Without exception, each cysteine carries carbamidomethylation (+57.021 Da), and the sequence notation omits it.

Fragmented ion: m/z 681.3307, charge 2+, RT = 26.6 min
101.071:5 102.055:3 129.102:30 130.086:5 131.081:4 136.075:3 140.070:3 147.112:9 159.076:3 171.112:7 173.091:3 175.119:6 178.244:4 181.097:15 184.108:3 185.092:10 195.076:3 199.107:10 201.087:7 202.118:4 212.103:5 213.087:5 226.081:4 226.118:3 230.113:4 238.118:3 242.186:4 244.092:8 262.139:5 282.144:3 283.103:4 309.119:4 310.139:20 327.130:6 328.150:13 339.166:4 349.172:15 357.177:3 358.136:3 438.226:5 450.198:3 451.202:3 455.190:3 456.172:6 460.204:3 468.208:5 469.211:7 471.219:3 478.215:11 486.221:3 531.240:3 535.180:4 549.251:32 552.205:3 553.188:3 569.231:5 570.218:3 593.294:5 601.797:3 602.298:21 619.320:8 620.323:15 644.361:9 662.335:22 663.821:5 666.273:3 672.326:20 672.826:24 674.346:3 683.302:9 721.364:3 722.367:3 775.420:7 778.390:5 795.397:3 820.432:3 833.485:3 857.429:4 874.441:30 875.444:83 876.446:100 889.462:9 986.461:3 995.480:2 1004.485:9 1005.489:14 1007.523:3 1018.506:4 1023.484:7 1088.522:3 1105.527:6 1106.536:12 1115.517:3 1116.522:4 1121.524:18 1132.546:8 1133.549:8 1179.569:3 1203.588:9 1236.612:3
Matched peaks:
147.11,y1
262.14,y2
349.17,y3
478.22,y4
549.25,y5
662.34,y6
775.42,y7
889.46,y8
1018.51,y9
1132.55,y10
230.11,b2
129.10,y1-H2O
130.09,y1-NH3
460.20,y4-H2O
531.24,y5-H2O
1115.52,y10-NH3
212.10,b2-H2O
213.09,b2-NH3
327.13,b3-NH3
455.19,b4-H2O
456.17,b4-NH3
569.23,b5-H2O
570.22,b5-NH3
683.30,b6-NH3
795.40,b7-H2O
995.48,b9-H2O
101.07,a1
202.12,a2
672.33,p-H2O++
358.14,internal NEN
471.22,internal NENI
102.06,imm. E
672.83,p-H2O++ 13C
1116.52,y10-NH3 13C
1133.55,y10 13C
Proposed sequence: QTNENIIAESDK, probability 99%
PTMs: none; Theoretical neutral mass: 1360.6470 Da; Error: -0.1 ppm; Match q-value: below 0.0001; Neutral mass: 1360.647 Da; Residues the ladder does not order: Q1-T2
Likely also present: GTPTEPGTPSPYR/2 at m/z 680.33, with b2 159.08, y1 175.12, b4 357.18, b5 486.22, y5 619.32, y8 874.44

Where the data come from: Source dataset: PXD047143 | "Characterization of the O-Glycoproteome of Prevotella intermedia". Sample source (organism): Prevotella intermedia ATCC 25611 = DSM 20706. Experimental condition: strain: ATCC 25611. Enzyme: trypsin. The instrument was Orbitrap Fusion Lumos.